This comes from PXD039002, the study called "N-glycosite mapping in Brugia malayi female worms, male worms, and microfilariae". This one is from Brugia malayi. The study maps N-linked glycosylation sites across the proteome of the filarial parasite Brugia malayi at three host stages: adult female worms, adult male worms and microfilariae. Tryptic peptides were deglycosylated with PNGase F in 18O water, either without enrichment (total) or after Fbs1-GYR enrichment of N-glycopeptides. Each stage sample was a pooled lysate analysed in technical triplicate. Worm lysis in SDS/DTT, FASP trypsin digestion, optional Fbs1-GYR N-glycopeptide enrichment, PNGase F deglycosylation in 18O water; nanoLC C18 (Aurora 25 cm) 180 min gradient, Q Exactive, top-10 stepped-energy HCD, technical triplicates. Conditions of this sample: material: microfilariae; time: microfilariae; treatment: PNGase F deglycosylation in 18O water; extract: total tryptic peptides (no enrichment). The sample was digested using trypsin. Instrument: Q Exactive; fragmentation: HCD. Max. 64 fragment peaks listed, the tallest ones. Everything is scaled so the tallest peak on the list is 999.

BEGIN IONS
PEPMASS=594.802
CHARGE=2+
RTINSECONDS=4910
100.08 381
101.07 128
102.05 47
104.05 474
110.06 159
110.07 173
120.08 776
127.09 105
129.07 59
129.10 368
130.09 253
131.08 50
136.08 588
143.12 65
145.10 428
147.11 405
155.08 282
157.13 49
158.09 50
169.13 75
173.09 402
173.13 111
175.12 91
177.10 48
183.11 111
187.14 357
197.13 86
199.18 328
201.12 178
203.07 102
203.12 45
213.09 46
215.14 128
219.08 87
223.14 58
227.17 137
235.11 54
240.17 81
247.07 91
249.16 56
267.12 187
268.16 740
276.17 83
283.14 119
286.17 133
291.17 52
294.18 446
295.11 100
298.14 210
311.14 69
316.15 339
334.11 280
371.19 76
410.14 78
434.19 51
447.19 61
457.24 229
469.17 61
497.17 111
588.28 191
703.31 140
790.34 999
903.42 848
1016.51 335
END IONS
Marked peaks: y1+ at 147.11, y2+ at 294.18, y3+ at 457.24, y4+ at 588.28, y5+ at 703.31, y6+ at 790.34, y7+ at 903.42, y8+ at 1016.51, b2+ at 173.09, b3+ at 286.17, y1-H2O+ at 129.10, y1-NH3+ at 130.09, y2-H2O+ at 276.17, b2-H2O+ at 155.08, b3-H2O+ at 268.16, a2+ at 145.10, LS-CO internal at 173.13, LS-H2O internal at 183.11, TI-CO internal at 187.14, TI-H2O internal at 197.13, IL-CO internal at 199.18, LS internal at 201.12, SD internal at 203.07, TI internal at 215.14, DM-CO internal at 219.08, IL internal at 227.17, DM internal at 247.07, MY-CO internal at 267.12, YF-CO internal at 283.14, MY internal at 295.11, LSD-H2O internal at 298.14, YF internal at 311.14, LSD internal at 316.15, SDM internal at 334.11, DMY internal at 410.14, LSDM internal at 447.19, SDMY internal at 497.17, immonium M at 104.05, immonium F at 120.08, immonium Y at 136.08
Top candidate: ATILSDMYFK
Est. probability: 99%
Mods: none | Formula: C55H85N11O16S | Theoretical neutral mass: 1187.5896 Da | Share of listed intensity explained: 85% | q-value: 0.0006 | Observed mass: 1187.589 Da | Stretches of unproven order: A1-T2